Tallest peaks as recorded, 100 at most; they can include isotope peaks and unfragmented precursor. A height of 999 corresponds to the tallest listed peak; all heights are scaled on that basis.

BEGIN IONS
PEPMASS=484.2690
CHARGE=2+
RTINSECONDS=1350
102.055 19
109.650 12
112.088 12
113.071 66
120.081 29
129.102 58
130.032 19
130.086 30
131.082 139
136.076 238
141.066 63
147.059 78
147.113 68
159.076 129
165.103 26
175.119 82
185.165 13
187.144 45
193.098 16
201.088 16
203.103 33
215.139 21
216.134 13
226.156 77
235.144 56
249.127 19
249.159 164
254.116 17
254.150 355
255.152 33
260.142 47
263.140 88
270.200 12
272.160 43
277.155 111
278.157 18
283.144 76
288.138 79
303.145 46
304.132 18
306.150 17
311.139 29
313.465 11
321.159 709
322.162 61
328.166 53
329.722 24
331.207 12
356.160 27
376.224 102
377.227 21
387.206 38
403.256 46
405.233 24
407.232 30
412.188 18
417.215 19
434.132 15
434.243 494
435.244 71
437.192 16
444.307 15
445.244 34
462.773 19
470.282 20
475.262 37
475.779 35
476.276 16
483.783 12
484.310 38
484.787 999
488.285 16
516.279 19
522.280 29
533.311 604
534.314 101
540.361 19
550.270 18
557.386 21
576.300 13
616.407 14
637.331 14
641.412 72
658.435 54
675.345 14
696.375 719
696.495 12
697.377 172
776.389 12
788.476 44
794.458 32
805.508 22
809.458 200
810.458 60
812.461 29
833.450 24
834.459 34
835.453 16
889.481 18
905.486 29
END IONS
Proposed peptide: GTLYVIC[Propionamide]K (0.90)
PTMs: propionamide on C7; Molecular formula: C44H74N10O12S; Monoisotopic mass: 966.5208 Da; Precursor mass error: +2.7 ppm; Cleavages seen: 6 of 7; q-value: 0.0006; Source protein: Large ribosomal subunit protein bL36 (rpmJ, B2ULH4); Precursor neutral mass: 966.523 Da; Order taken from the database: G1-T2
Ions assigned: 129.102 = y1-H2O, 130.086 = y1-NH3, 131.082 = a2, 136.076 = imm Y, 141.066 = b2-H2O, 147.113 = y1, 159.076 = b2, 187.144 = int. TL-CO, 215.139 = int. TL, 235.144 = int. YV-CO, 249.159 = int. LY-CO, 254.150 = b3-H2O, 255.152 = b3-H2O isotope, 260.142 = int. IC[Propionamide]-CO, 263.140 = int. YV, 272.160 = b3, 277.155 = int. LY, 278.157 = int. LY isotope, 288.138 = int. IC[Propionamide], 304.132 = y2-NH3, 321.159 = y2, 322.162 = y2 isotope, 376.224 = int. LYV, 377.227 = int. LYV isotope, 387.206 = int. VIC[Propionamide], 405.233 = y6²⁺, 417.215 = b4-H2O, 434.243 = y3, 435.244 = y3 isotope, 475.262 = p-H2O²⁺, 516.279 = b5-H2O, 533.311 = y4, 534.314 = y4 isotope, 550.270 = int. YVIC[Propionamide], 696.375 = y5, 697.377 = y5 isotope, 809.458 = y6, 810.458 = y6 isotope

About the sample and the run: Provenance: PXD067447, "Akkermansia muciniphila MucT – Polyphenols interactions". The material is from Akkermansia muciniphila ATCC BAA-835. The sample: strain: MucT (ATCC BAA-835); material: cells; medium: basal medium; treatment: vehicle control; time: 21 h. Proteolysis was carried out with trypsin. Instrument: Orbitrap Exploris 480, HCD.